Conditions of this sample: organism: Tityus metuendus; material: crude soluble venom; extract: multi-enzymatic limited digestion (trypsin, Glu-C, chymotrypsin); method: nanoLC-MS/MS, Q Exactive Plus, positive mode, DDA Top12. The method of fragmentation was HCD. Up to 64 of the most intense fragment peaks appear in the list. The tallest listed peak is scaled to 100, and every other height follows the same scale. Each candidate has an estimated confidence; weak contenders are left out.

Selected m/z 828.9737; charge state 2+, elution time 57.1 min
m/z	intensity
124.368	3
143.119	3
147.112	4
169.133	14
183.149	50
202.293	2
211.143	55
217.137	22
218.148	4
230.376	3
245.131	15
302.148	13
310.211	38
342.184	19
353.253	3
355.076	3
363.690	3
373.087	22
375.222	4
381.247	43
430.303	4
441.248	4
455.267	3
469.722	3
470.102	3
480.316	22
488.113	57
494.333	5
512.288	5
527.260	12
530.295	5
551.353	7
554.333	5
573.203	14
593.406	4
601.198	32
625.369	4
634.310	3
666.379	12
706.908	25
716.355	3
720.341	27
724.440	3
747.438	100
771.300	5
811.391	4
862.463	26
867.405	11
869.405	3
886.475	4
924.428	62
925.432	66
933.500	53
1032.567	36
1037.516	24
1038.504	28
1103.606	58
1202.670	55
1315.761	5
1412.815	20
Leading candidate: IMPIVAVADPGYLVAK
Chance of being right: 0.99
PTMs: none
Formula: C78H129N17O20S
Calculated monoisotopic mass: 1655.9321 Da
Fragment matches: 147.112 = y1, 183.149 = PI-28 internal, 211.143 = PI internal, 217.137 = a2, 218.148 = y2, 245.131 = b2, 310.211 = PIV internal, 342.184 = b3, 381.247 = PIVA internal, 430.303 = y4, 441.248 = MPIV internal, 455.267 = b4, 480.316 = PIVAV internal, 530.295 = PGYLV internal, 551.353 = PIVAVA internal, 554.333 = b5, 625.369 = b6, 706.908 = y14^2, 724.440 = b7, 747.438 = y7, 862.463 = y8, 933.500 = y9, 1032.567 = y10, 1103.606 = y11, 1202.670 = y12, 1315.761 = y13, 1412.815 = y14